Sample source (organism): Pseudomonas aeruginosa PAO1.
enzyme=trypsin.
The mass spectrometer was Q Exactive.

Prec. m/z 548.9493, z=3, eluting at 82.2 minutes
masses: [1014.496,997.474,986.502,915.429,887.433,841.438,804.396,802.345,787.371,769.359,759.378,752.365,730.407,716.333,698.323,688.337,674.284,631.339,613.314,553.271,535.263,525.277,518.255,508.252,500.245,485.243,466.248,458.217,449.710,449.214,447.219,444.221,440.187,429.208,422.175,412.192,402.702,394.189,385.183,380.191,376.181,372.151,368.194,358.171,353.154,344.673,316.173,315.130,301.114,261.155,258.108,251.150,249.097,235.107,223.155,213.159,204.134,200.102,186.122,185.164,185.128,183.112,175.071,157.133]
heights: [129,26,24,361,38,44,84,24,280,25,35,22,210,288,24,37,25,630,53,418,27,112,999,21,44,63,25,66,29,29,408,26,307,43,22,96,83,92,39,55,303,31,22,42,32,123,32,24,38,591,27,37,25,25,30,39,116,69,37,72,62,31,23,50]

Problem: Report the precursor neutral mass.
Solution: A neutral mass of 1643.826 Da follows from (m/z − 1.00728) × 3.

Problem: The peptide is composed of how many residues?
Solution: 16 residues long.

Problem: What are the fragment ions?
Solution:
157.133,IA-CO internal
175.071,b2
185.128,IA internal
185.164,VI-CO internal
186.122,y2-H2O
200.102,AQ internal
204.134,y2
213.159,VI internal
223.155,HI-CO internal
235.107,YA internal
251.150,HI internal
258.108,AAD internal
261.155,y3
301.114,ADGG internal
315.130,AADG internal
316.173,y7++
353.154,SQH internal
358.171,y4-H2O
376.181,y4
385.183,b7-H2O++
394.189,b7++
412.192,a4
422.175,b4-H2O
429.208,y5-H2O
440.187,b4
447.219,y5
449.214,b8-H2O++
449.710,b8-NH3++
458.217,b8++
500.245,y6-H2O
518.255,y6
525.277,a5
535.263,b5-H2O
553.271,b5
631.339,y7
688.337,a6
698.323,b6-H2O
716.333,b6
730.407,y8
759.378,a7
769.359,b7-H2O
787.371,b7
841.438,y9-NH3
887.433,a8
915.429,b8
986.502,a9
997.474,b9-NH3
1014.496,b9

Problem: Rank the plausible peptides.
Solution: {"SSQHIYAQVIAADGGK": "99%"}